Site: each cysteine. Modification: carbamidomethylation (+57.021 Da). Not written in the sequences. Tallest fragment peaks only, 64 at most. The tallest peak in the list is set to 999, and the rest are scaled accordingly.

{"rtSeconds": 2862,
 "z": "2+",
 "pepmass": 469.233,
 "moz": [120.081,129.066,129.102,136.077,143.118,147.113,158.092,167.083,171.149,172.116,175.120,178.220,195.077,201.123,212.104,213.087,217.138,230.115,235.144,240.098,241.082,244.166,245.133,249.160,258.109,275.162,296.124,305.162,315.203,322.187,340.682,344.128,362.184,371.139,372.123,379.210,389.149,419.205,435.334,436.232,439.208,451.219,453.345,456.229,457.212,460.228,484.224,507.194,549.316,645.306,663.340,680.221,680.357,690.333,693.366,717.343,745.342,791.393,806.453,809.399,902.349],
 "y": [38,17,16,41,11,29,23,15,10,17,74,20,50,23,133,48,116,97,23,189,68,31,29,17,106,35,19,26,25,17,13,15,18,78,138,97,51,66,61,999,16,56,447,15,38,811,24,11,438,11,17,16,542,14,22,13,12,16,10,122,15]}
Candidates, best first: {"QEMIGGFR": "99%"}
Theoretical neutral mass: 936.4487 Da
Bond coverage: 7 of 7
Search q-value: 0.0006
Cleavage: one end was not made by the enzyme
Assigned peaks: 120.081 = immonium F; 158.092 = y1-NH3; 175.120 = y1; 217.138 = internal MI-CO; 230.115 = a2; 240.098 = b2-H2O; 241.082 = b2-NH3; 245.133 = internal MI; 258.109 = b2; 275.162 = y5++; 305.162 = y2-NH3; 322.187 = y2; 340.682 = y6++; 362.184 = y3-NH3; 371.139 = b3-H2O; 372.123 = b3-NH3; 379.210 = y3; 389.149 = b3; 419.205 = y4-NH3; 436.232 = y4; 460.228 = precursor-H2O++; 484.224 = b4-H2O; 549.316 = y5; 680.357 = y6; 745.342 = b7-H2O; 791.393 = y7-H2O; 809.399 = y7

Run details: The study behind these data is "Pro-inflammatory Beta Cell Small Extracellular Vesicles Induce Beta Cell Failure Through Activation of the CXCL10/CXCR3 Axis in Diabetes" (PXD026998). The sample analysed here came from Mus musculus. Experimental condition: strain: MIN6; material: small extracellular vesicles from beta cells. The proteins underwent trypsin digestion. Measured on Orbitrap Fusion Lumos (HCD).